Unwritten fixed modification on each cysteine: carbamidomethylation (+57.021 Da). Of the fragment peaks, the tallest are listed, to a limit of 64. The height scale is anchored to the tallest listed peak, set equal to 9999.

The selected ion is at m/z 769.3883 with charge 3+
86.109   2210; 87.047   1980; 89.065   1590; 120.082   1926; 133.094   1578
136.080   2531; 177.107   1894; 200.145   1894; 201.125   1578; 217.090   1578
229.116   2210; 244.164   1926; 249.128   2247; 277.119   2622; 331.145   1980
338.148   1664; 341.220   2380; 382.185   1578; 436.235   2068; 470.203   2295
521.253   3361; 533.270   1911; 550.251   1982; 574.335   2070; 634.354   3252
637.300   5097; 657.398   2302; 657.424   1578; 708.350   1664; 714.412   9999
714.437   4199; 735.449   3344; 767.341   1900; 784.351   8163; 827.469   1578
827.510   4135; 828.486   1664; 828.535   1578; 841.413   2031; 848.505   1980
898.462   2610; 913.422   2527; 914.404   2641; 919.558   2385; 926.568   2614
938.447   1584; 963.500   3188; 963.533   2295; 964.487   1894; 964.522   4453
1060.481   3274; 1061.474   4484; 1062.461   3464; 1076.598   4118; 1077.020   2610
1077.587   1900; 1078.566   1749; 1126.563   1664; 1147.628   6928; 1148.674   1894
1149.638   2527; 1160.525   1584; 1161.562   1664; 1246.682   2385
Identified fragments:
637.300 y6
784.351 y7
913.422 y8
1060.481 y9
848.505 b8
963.533 b9
1076.598 b10
1147.628 b11
574.335 b11²⁺
767.341 y7-NH3
120.082 imm F
Likeliest peptide: GVVHQLITDLAVFEFSSNAMK
Estimated confidence: 0.90
Mods: none
Molecular formula: C104H164N26O31S
Mass error: -15.0 ppm
Share of listed intensity explained: 24%
From protein: Succinyl-CoA:3-ketoacid coenzyme A transferase subunit B (EGV97_03205, A0A4Y4XDK4)
Order not shown by the fragments: G1-T8, S16-K21

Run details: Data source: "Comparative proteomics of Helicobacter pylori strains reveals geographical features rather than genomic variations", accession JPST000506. Experimental condition: organism: Helicobacter pylori. The proteins were cleaved with trypsin.